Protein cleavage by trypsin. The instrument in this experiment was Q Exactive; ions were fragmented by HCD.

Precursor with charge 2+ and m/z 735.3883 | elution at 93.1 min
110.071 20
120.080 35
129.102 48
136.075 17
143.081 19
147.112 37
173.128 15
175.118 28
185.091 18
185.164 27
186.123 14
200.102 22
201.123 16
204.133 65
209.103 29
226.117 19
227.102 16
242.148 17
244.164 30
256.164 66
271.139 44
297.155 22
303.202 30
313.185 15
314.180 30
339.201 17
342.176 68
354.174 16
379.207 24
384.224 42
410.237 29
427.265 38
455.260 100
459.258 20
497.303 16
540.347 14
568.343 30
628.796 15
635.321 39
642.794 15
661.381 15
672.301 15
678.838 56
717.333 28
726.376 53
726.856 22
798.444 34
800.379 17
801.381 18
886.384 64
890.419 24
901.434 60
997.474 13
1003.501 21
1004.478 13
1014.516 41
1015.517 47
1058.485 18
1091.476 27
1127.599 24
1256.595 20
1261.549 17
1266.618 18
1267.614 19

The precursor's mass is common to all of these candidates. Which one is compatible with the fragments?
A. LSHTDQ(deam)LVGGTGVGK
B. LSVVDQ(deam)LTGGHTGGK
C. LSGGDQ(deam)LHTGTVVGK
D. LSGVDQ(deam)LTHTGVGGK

C, that is, LSGGDQ(deam)LHTGTVVGK. Matched b and y ions: 7 for A, 6 for B, 9 for C and 6 for D.

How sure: fairly high, 85%
Fragment annotation:
147.112 → y1
204.133 → y2
303.202 → y3
661.381 → y7
798.444 → y8
635.321 → y13^2+
678.838 → y14^2+
201.123 → b2
1266.618 → b13
129.102 → y1-H2O
186.123 → y2-H2O
297.155 → b4-H2O
173.128 → a2
726.376 → precursor-H2O^2+
256.164 → int(VVG)
110.071 → imm. H
1267.614 → b13 iso1